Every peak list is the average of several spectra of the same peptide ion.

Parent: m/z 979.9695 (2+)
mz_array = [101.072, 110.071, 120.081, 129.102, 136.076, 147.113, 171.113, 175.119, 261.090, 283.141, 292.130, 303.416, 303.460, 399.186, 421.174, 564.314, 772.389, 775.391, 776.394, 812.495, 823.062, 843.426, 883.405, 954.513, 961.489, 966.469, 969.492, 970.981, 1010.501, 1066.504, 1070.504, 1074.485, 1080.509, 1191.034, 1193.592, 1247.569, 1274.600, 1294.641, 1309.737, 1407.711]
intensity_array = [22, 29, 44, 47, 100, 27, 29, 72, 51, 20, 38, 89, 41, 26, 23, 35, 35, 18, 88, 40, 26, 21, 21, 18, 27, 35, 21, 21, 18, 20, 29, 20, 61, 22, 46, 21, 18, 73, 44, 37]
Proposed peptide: MEYQLTLNW(+3.99)PDFLER
Confidence: almost certain, 99%
Calculated monoisotopic mass: 1957.9244 Da
Protein: Ribosomal protein uL16 3-hydroxylase (roxA, P27431)
Protein positions: 1-15
Protein's organism: Escherichia coli
Stretches of unproven order: M1-E2, Y3-L5, P10-D11, F12-E14
Labelled peaks:
175.119,y1
564.314,y4
776.394,y6
966.469,y7
1080.509,y8
1193.592,y9
1294.641,y10
261.090,b2
292.130,YQ internal
421.174,EYQ internal
101.072,immonium Q
120.081,immonium F
136.076,immonium Y

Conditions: Taxonomy: Escherichia coli. Fragmentation mode: HCD.